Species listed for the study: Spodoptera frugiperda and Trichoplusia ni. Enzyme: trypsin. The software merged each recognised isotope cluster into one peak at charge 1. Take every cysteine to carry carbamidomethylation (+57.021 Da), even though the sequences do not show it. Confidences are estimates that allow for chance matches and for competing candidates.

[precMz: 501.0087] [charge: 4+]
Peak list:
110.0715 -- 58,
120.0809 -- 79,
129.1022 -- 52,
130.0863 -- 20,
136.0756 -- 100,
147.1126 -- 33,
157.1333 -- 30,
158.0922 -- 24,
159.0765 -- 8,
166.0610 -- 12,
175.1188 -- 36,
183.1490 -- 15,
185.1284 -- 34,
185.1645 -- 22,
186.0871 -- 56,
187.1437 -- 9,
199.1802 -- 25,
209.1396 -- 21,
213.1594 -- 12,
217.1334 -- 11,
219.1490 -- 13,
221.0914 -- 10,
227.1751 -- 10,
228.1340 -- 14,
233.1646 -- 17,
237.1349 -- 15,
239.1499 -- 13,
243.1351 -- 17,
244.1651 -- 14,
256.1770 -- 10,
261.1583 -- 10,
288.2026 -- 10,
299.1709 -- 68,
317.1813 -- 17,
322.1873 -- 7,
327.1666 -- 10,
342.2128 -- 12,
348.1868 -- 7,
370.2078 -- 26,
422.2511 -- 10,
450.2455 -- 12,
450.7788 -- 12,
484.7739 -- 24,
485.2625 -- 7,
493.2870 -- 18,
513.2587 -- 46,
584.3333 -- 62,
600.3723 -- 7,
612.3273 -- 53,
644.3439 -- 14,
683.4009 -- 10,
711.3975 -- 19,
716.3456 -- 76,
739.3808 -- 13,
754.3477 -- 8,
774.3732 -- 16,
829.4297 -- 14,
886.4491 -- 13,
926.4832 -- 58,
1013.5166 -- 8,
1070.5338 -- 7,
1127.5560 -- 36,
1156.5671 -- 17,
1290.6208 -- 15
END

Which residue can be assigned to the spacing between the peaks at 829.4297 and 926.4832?
The residue matching the gap of 97.0535 is proline (P), residue mass 97.0528.

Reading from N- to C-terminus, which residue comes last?
Arginine, symbol R.

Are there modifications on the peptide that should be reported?
No modification to report.

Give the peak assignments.
y1+ +R 175.1188
y2+ +F 322.1873
y3+ +Q 450.2455
y5+ +HE 716.3456
y6+ +I 829.4297
y7+ +P 926.4832
y8+ +S 1013.5166
y9+ +G 1070.5338
y10+ +G 1127.5560
y11+ +Y 1290.6208
b2+ +VR 256.1770
b4+ +PC 513.2587
b5+ +V 612.3273
b6+ +V 711.3975
y1-NH3+ 158.0922
b2-NH3+ 239.1499
b2-NH3++ 120.0809
a4+ 485.2625
a5+ 584.3333
a6+ 683.4009
int(YG) 221.0914
H immonium 110.0715
Y immonium 136.0756

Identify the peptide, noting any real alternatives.
VRPCVVYGGSPIHEQFR (confidence 0.99)

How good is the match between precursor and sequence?
A theoretical m/z of 501.0085 puts the error at +0.3 ppm.

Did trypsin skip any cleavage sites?
None.

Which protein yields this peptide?
RNA helicase (LOC118262446, A0A9R0EEX5, Spodoptera frugiperda), residues 367 to 383 (other genes whose proteins hold it: 2).